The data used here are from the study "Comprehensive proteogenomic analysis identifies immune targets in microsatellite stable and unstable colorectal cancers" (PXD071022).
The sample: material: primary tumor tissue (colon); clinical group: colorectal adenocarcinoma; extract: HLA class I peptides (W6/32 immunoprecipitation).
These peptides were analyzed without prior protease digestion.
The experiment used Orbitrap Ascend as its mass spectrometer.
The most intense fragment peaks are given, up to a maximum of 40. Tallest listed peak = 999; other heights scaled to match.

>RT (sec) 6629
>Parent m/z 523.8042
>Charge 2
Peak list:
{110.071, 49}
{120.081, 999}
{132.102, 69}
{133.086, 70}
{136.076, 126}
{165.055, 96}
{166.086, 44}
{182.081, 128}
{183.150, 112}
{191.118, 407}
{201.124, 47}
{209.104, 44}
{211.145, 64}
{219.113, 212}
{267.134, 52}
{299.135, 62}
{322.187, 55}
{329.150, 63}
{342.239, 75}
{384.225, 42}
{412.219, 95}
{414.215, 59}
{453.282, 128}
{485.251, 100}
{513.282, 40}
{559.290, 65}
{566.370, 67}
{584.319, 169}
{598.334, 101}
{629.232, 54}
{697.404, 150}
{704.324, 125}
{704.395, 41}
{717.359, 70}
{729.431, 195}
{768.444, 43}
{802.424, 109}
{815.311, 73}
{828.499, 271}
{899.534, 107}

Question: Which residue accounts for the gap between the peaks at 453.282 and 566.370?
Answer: Gap of 113.088 observed, consistent with residue mass 113.084 for leucine or isoleucine (L/I).

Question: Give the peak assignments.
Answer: 132.102 (y1 +L); 453.282 (y4 +HAL); 566.370 (y5 +I); 729.431 (y6 +Y); 828.499 (y7 +V); 899.534 (y8 +A); 219.113 (b2 +FA); 802.424 (b7); 191.118 (a2); 209.104 (int HA); 322.187 (int IHA); 414.215 (int YIH); 485.251 (int YIHA); 513.282 (int VYIH); 110.071 (imm H); 120.081 (imm F); 136.076 (imm Y)

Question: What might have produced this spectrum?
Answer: FAVYIHALL (99%)

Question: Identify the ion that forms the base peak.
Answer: At m/z 120.081: imm F, corresponding to the immonium ion of phenylalanine.

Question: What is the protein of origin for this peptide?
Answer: Late secretory pathway protein AVL9 homolog (AVL9, Q8NBF6), residues 509 to 517.